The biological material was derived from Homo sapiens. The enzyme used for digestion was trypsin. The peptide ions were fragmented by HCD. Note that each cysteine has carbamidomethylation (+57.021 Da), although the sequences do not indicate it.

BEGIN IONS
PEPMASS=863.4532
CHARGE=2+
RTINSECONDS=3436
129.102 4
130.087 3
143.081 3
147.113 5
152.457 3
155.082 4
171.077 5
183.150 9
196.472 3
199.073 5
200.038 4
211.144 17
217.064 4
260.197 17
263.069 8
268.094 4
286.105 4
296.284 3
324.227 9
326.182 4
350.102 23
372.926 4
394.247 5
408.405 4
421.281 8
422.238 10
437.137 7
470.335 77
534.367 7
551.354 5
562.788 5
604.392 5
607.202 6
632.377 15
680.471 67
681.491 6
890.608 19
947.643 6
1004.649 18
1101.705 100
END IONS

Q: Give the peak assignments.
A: 147.113 [y1 +K] | 260.197 [y2 +L] | 470.335 [y4 +PL] | 680.471 [y6 +PL] | 890.608 [y8 +PL] | 1004.649 [y10 +GG] | 1101.705 [y11 +P] | 551.354 [y11++] | 129.102 [y1-H2O] | 130.087 [y1-NH3] | 171.077 [b2-H2O] | 607.202 [b6-H2O] | 155.082 [internal-PG] | 183.150 [internal-PL-CO] | 211.144 [internal-PL] | 263.069 [internal-M[Oxidation]D] | 324.227 [internal-LPL] | 350.102 [internal-SM[Oxidation]D] | 421.281 [internal-PLPL] | 422.238 [internal-PGGPL] | 437.137 [internal-SSM[Oxidation]D] | 534.367 [internal-PLPLL]

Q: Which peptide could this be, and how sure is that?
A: TSSM[Oxidation]DSPGGPLPLPLLK
Confidence: probable

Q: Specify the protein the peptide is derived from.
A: Amyloid-beta A4 precursor protein-binding family B member 3 (APBB3, O95704), residues 438 to 454.

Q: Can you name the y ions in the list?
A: y1, y2, y4, y6, y8, y10 and y11.

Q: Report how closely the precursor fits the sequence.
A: The calculated value is m/z 863.4582, and the resulting error is -5.8 ppm.

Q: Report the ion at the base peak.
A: The peak at m/z 1101.705 belongs to y11, i.e. the last 11 residues (PGGPLPLPLLK), charge 1+.